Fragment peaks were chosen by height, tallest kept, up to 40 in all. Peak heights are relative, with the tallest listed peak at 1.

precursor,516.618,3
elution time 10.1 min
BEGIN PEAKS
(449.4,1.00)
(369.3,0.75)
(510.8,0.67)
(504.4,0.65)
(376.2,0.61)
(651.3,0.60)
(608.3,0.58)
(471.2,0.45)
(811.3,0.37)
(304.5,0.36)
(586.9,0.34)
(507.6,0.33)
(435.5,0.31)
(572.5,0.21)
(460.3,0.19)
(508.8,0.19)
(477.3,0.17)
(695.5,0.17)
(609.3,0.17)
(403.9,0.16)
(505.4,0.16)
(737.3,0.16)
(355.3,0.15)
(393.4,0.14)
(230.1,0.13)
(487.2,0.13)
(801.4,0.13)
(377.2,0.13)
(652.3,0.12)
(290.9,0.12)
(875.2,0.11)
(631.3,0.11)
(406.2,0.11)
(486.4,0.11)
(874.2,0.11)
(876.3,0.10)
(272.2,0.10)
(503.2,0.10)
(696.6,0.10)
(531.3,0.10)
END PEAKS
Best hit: [TMT6plex]-IQHEC[Carbamidomethyl]FQK[TMT6plex] (0.99)
Formula: C63[13C]8H112N16[15N]2O18S | Calculated mass: 1546.8332 Da | Explained intensity: 69% | Cleavages seen: 6 of 7 | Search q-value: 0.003 | Specificity: one end was not made by the enzyme
Explained peaks: [(449.4, "b5²⁺"), (369.3, "b4²⁺"), (510.8, "parent-H2O³⁺"), (504.4, "y2"), (376.2, "y1"), (651.3, "y3"), (608.3, "b3"), (471.2, "b2"), (811.3, "y4"), (304.5, "b3²⁺"), (586.9, "b7²⁺"), (609.3, "b3+i"), (505.4, "y2+i"), (737.3, "b4"), (487.2, "y2-NH3"), (377.2, "y1+i"), (652.3, "y3+i"), (406.2, "y4²⁺")]

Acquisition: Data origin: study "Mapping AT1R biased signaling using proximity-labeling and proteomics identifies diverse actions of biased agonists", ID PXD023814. The sample under study is from Homo sapiens. Sample conditions: material: cells (streptavidin-enriched proximity-labeled proteins); genotype: doxycycline-inducible AT1R-APEX overexpression; extract: biotin-streptavidin enrichment; method: TMT multiplexed labeling, Orbitrap. Proteins were proteolysed with trypsin. Note that fragmentation was by CID. Fragment masses are of low resolution, good to about 0.5 m/z.